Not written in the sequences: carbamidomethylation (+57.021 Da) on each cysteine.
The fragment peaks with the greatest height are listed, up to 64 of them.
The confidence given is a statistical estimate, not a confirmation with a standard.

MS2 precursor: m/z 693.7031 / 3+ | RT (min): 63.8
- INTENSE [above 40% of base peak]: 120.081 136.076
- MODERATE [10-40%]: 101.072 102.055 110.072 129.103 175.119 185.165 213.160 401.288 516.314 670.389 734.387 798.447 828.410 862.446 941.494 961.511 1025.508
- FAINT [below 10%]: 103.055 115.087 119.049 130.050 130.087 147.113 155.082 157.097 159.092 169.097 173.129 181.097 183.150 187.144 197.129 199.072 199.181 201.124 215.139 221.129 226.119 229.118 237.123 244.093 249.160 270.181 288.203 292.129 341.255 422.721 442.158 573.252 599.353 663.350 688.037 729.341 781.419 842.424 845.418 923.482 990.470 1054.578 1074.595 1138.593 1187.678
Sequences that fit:
  VLGVDQSEILYQAM[Oxidation]DIIR: almost certain, 99%
Elemental formula: C91H151N23O30S; Monoisotopic mass: 2078.0718 Da; Mass error: +7.5 ppm; Share of listed intensity explained: 70%; Neutral mass: 2078.087 Da; Order not shown by the fragments: V1-L2, V4-E8
Peak labels:
101.072: imm(Q)
102.055: imm(E)
129.103: internal GV-CO
136.076: imm(Y)
157.097: internal GV
175.119: y1
185.165: a2
201.124: internal DI-CO
213.160: b2
229.118: internal DI
244.093: internal DQ
270.181: b3
288.203: y2
292.129: internal YQ
401.288: y3
422.721: y7-H2O 2+
516.314: y4
599.353: y5-CH4SO
663.350: y5
670.389: y6-CH4SO
734.387: y6
798.447: y7-CH4SO
828.410: b8
845.418: y7-NH3
862.446: y7
923.482: b9-H2O
941.494: b9
961.511: y8-CH4SO
1025.508: y8
1054.578: b10
1074.595: y9-CH4SO
1138.593: y9
1187.678: y10-CH4SO

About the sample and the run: Organism: Homo sapiens. Conditions of this sample: strain: HEK293; material: cells; fraction: 03. Digested with trypsin. Fragmentation: HCD.